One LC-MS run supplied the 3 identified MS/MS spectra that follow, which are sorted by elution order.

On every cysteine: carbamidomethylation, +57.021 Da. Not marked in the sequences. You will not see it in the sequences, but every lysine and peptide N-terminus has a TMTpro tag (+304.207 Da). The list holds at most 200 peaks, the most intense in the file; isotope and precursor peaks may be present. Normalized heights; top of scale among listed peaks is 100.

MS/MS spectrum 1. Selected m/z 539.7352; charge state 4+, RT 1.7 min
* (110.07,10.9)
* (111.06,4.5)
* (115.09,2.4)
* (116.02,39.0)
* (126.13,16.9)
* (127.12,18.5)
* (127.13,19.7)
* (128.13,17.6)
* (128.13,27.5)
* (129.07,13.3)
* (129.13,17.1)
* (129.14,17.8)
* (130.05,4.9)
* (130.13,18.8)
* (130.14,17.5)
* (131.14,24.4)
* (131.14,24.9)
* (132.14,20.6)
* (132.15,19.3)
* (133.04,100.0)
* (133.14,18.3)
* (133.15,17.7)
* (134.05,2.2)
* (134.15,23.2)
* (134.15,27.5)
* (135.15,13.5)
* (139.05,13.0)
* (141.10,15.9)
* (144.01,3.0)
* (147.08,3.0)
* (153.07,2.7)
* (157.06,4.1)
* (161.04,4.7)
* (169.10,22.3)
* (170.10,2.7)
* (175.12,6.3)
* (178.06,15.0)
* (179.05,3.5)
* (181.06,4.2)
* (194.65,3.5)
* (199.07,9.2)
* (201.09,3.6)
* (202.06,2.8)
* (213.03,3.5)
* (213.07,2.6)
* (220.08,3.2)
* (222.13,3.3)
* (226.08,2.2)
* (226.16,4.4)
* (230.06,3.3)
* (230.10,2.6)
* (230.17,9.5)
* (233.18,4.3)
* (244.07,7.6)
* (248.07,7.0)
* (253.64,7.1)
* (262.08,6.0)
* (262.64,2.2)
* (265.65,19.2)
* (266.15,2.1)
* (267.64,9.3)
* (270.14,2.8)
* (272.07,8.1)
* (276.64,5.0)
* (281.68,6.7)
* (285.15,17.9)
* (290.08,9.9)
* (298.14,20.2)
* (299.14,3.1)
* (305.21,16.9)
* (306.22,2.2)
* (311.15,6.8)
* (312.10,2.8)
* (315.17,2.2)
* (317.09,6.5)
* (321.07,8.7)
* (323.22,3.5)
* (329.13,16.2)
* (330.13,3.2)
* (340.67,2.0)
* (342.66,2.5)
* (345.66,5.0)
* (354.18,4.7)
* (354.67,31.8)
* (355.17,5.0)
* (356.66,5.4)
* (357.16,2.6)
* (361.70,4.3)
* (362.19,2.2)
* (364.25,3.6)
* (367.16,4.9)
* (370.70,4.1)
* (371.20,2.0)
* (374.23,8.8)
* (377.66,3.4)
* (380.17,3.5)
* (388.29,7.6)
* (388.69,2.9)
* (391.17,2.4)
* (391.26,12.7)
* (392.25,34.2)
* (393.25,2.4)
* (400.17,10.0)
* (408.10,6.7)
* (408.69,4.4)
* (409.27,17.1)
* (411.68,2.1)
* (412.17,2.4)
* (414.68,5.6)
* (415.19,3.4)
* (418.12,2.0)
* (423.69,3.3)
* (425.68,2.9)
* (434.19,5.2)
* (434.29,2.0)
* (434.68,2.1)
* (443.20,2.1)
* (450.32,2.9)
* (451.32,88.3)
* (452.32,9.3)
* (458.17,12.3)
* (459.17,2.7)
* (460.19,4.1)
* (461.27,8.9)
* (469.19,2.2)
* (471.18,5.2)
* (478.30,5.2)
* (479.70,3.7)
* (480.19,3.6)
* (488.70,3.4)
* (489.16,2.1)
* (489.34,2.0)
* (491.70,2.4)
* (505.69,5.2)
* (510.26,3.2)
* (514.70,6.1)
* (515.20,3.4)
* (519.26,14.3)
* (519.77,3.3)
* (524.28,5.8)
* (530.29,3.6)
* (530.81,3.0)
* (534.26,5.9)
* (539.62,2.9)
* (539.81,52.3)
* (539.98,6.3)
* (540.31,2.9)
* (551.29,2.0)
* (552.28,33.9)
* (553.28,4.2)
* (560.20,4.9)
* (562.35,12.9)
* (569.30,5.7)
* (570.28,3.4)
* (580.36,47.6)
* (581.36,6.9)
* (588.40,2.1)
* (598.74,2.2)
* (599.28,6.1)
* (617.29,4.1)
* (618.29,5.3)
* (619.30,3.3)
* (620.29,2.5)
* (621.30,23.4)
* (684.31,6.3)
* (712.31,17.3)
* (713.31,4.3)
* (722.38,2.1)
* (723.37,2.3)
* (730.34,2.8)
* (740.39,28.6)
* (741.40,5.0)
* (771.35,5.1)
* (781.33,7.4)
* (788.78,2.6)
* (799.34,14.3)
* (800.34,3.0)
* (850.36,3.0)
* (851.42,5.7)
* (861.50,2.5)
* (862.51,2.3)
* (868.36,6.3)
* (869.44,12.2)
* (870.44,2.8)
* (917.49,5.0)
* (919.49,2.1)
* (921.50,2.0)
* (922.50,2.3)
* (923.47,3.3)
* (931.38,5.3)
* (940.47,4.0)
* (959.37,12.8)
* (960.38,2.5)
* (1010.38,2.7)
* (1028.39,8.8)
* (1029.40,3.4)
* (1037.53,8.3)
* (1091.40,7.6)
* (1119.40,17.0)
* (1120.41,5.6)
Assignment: SCCSCCPAECEK (99%)
Species: Homo sapiens
Annotated peaks: imm C(cam) = 133.04; y1 = 451.32; y2 = 580.36; b1 = 392.25; b2 = 552.28; y3 = 740.39; reporter ion = 128.13; reporter ion = 134.15; reporter ion = 131.14; reporter ion = 131.14; reporter ion = 134.15; reporter ion = 132.14; internal-PAE = 298.14; reporter ion = 127.13; reporter ion = 132.15; reporter ion = 130.13; reporter ion = 127.12; reporter ion = 133.14; reporter ion = 129.14; reporter ion = 133.15; reporter ion = 128.13; reporter ion = 130.14; b3 = 712.31; reporter ion = 129.13; b6 = 1119.40; intact tag = 305.21; reporter ion = 126.13; internal-CPA = 329.13; y6++ = 519.26; b4 = 799.34; reporter ion = 135.15; y2-H2O = 562.35; b5 = 959.37; internal-CPAE = 458.17; y4 = 869.44; y1 isotope = 452.32; y6 = 1037.53; a6 = 1091.40; b4-H2O = 781.33; y2 isotope = 581.36; y2-H2O++ = 281.68; internal-CCS = 408.10; a3 = 684.31; y7++ = 599.28; b2-H2O = 534.26; a2 = 524.28; y4-H2O = 851.42; b6 isotope = 1120.41; a5 = 931.38; a4 = 771.35; y3 isotope = 741.40; y1++ = 226.16; y3-H2O++ = 361.70; b3 isotope = 713.31; b2 isotope = 553.28; y3++ = 370.70; y5 = 940.47; a1 = 364.25; y6++ isotope = 519.77; y6-H2O++ = 510.26; internal-CPA isotope = 330.13; internal-PAE isotope = 299.14; b4 isotope = 800.34; y4 isotope = 870.44; internal-CPAE isotope = 459.17; b5 isotope = 960.38; b1 isotope = 393.25; y3-NH3 = 723.37; y3-NH3++ = 362.19; intact tag isotope = 306.22; imm C(cam) isotope = 134.05; internal-CCPA = 489.16; y3-H2O = 722.38; y1-NH3 = 434.29; y3++ isotope = 371.20; internal-CCP = 418.12

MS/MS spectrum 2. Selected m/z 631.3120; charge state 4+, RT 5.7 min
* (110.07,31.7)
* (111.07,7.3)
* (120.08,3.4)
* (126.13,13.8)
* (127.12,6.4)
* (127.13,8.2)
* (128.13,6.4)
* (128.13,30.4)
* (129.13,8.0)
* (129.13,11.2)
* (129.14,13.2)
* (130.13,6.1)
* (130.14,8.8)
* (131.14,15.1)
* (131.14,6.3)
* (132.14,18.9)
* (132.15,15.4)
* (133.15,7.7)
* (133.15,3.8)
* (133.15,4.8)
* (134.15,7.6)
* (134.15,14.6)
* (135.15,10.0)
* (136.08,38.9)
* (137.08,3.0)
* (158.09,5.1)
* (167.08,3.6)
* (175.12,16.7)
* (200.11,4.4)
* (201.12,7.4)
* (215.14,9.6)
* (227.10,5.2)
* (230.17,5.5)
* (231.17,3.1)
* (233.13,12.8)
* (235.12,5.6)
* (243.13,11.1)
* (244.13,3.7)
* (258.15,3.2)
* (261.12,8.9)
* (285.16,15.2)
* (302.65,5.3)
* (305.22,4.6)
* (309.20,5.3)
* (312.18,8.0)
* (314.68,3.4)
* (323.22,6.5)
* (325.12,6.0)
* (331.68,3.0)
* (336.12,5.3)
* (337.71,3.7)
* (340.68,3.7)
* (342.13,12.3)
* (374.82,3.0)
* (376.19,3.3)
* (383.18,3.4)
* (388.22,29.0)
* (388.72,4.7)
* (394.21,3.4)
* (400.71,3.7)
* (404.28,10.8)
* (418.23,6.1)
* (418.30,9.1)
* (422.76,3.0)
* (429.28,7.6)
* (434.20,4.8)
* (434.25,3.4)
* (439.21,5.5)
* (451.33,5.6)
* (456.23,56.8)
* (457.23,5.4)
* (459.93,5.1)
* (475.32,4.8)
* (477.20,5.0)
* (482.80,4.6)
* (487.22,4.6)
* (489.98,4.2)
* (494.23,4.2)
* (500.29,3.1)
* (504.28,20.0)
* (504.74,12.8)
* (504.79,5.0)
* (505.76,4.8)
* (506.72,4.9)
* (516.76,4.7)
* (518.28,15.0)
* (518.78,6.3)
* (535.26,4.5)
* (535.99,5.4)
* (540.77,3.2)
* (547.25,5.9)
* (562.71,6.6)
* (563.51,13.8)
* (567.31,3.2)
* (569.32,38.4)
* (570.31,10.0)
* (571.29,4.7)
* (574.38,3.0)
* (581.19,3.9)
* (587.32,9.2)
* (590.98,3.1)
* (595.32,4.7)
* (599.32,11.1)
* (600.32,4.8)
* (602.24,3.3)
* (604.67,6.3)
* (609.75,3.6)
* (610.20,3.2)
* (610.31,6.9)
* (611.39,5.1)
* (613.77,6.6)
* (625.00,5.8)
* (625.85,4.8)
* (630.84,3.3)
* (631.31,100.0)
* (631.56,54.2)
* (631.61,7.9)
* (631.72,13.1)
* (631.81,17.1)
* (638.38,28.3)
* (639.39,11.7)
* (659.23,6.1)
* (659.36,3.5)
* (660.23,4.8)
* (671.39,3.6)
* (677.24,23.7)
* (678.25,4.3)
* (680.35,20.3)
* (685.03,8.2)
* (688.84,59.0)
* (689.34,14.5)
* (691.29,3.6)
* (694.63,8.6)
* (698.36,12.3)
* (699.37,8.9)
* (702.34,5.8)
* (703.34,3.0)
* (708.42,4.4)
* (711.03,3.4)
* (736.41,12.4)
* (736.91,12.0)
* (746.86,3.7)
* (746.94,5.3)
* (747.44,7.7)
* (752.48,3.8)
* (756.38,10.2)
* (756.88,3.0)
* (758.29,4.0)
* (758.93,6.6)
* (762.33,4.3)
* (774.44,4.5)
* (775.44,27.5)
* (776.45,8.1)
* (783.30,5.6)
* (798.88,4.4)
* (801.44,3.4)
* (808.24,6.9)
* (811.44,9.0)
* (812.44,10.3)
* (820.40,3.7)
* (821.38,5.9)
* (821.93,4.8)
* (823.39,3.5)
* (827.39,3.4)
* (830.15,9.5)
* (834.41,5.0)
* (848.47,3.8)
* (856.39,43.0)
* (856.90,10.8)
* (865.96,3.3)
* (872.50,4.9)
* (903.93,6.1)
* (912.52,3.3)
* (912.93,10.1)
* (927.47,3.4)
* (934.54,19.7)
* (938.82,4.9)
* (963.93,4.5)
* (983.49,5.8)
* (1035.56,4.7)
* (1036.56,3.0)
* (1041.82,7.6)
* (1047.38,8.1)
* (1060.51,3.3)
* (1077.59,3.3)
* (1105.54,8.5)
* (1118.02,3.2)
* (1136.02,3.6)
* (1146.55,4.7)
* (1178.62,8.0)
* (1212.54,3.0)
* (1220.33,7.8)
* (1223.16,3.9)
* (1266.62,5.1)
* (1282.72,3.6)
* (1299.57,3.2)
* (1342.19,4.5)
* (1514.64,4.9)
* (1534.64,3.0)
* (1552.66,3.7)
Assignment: VAYHPYPEDYGDIEIGSHR (99%)
Species: Homo sapiens
Annotated peaks: p++++ = 631.31; b9++ = 688.84; y4 = 456.23; p++++ isotope = 631.56; b12++ = 856.39; imm Y = 136.08; y5 = 569.32; imm H = 110.07; reporter ion = 128.13; b4++ = 388.22; b3 = 638.38; b4 = 775.44; internal-PEDYGD = 677.24; y6-H2O = 680.35; reporter ion = 132.14; p++++ 2nd isotope = 631.81; y1 = 175.12; reporter ion = 132.15; y5++ = 285.16; reporter ion = 131.14; b6++ = 518.28; reporter ion = 134.15; b9++ isotope = 689.34; reporter ion = 126.13; reporter ion = 129.14; internal-PY-CO = 233.13; internal-PED = 342.13; y6 = 698.36; b3 isotope = 639.39; reporter ion = 129.13; internal-IE = 243.13; b12++ isotope = 856.90; b1 = 404.28; b13++ = 912.93; y5 isotope = 570.31; reporter ion = 135.15; internal-IE-CO = 215.14; y7 = 811.44; internal-PY = 261.12; y6 isotope = 699.37; reporter ion = 130.14; reporter ion = 127.13; b4 isotope = 776.45; reporter ion = 129.13; y2 = 312.18; a4 = 747.44; reporter ion = 133.15; reporter ion = 134.15; imm H isotope = 111.07; reporter ion = 128.13; reporter ion = 127.12; b6++ isotope = 518.78; reporter ion = 131.14; b13-H2O++ = 903.93; reporter ion = 130.13; y9 = 983.49; internal-HP = 235.12; y4-NH3 = 439.21; y4 isotope = 457.23; internal-DYG = 336.12; internal-PE = 227.10; y1-NH3 = 158.09; b5 = 872.50; reporter ion = 133.15; b2 = 475.32; b6 = 1035.56; b4++ isotope = 388.72; y10 = 1146.55; y3++ = 200.11; b11++ = 798.88; reporter ion = 133.15; y6-H2O++ = 340.68; internal-PYPED = 602.24; internal-IGS = 258.15; b6 isotope = 1036.56; imm Y isotope = 137.08

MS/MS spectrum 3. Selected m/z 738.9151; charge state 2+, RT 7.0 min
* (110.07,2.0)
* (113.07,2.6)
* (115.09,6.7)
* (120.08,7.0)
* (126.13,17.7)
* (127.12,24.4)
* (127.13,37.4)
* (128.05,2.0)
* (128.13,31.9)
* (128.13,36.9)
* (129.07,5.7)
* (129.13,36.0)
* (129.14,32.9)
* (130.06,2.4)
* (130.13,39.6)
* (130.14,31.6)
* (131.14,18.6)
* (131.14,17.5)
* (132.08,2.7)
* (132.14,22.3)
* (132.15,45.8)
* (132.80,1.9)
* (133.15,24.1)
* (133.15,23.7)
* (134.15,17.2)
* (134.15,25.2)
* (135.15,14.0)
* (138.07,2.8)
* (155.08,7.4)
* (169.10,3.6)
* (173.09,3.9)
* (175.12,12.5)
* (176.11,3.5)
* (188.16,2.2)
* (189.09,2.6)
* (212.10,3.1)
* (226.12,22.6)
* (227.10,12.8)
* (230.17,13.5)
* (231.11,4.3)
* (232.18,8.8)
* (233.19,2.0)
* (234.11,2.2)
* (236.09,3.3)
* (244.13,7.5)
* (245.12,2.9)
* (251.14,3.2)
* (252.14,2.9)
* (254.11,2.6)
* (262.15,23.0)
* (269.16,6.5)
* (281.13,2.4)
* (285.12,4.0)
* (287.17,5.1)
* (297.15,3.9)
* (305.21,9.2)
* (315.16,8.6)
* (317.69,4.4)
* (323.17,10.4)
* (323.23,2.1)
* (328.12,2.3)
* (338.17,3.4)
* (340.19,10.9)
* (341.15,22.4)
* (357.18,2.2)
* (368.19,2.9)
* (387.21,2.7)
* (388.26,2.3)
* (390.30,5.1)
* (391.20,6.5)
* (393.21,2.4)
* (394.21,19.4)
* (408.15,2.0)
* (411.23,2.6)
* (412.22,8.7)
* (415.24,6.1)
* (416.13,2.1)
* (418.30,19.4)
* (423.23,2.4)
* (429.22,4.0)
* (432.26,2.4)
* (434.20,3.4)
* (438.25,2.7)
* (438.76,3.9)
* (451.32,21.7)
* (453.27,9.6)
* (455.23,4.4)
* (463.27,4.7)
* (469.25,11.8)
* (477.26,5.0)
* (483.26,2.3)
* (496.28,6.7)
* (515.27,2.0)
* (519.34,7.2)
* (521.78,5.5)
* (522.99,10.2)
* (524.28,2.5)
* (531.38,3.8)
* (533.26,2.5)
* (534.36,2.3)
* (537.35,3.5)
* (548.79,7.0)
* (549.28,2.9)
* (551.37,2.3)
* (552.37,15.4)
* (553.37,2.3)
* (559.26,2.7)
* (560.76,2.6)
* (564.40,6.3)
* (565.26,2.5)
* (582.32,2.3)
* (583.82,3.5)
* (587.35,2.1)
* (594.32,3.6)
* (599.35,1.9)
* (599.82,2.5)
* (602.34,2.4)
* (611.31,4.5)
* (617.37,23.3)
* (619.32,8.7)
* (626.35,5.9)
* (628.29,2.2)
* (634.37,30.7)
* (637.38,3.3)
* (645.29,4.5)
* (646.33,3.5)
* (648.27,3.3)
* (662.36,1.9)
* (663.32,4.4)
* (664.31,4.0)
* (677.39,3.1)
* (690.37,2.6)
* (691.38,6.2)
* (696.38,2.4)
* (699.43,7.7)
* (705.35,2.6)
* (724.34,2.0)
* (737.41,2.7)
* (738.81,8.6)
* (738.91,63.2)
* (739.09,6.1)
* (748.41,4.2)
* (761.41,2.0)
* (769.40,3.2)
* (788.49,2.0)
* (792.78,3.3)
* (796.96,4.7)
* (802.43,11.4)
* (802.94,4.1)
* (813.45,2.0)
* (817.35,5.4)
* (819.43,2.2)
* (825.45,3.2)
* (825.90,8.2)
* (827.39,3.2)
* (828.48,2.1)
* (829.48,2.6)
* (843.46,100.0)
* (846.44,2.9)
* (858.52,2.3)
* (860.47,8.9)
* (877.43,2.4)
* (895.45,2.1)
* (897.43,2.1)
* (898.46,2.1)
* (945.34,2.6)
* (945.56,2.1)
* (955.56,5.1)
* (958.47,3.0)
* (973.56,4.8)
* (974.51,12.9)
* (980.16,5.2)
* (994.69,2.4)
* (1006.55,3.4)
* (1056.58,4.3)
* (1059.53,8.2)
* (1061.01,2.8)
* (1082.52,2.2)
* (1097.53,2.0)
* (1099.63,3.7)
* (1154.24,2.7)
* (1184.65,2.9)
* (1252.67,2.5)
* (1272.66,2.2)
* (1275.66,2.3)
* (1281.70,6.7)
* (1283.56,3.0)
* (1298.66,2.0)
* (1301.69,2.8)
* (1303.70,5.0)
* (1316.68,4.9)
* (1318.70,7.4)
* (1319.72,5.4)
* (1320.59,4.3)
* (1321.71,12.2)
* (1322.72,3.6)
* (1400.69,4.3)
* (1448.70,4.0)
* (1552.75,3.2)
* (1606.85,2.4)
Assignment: ITDPEILESR (99%)
Species: Homo sapiens
Annotated peaks: y7 = 843.46; p++ = 738.91; reporter ion = 132.15; reporter ion = 130.13; reporter ion = 127.13; reporter ion = 128.13; reporter ion = 129.13; reporter ion = 129.14; reporter ion = 128.13; reporter ion = 130.14; b3 = 634.37; reporter ion = 134.15; reporter ion = 127.12; reporter ion = 133.15; reporter ion = 133.15; y5 = 617.37; y2 = 262.15; reporter ion = 132.14; b1 = 418.30; reporter ion = 131.14; reporter ion = 126.13; reporter ion = 131.14; reporter ion = 134.15; reporter ion = 135.15; y1 = 175.12; internal-PEI = 340.19; internal-PEIL = 453.27; intact tag = 305.21; b5 = 860.47; y9 = 1059.53; b2 = 519.34; y3 = 391.20; b6-H2O = 955.56; a1 = 390.30; b6 = 973.56; y7-H2O = 825.45; y8 = 958.47; y2-NH3 = 245.12; a6 = 945.56; y5-H2O = 599.35

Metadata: The biological source of the sample is Homo sapiens. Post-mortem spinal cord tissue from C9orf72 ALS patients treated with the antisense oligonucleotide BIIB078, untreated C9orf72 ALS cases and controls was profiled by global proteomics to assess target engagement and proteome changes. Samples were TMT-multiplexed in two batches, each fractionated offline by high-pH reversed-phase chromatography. Experimental condition: run type: fraction series; material: spinal cord tissue; extract: high-pH reversed-phase peptide fraction; fraction: 54. Peptides were generated by digestion with trypsin. Recorded with HCD fragmentation (instrument: Orbitrap Astral).